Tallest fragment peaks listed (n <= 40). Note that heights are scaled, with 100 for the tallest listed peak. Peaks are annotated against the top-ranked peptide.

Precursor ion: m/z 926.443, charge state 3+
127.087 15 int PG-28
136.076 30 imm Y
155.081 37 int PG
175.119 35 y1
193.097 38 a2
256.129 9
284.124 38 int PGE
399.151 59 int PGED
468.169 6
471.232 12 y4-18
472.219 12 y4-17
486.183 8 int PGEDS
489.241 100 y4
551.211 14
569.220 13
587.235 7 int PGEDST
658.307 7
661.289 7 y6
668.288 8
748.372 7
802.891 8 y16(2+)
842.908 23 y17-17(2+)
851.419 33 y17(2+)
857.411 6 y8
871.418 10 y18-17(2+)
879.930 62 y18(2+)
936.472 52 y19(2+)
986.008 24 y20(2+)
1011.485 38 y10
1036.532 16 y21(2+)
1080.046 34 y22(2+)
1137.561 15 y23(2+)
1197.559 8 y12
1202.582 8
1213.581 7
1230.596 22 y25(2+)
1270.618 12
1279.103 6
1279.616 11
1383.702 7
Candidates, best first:
1. GYPGEDSTVLGPPGPRGEPGPVGDQGER [0.99]
Calculated monoisotopic mass: 2776.3052 Da
Bonds covered: 15 of 27

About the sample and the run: The technique used to fragment the peptides was HCD. Source: synthetic peptides.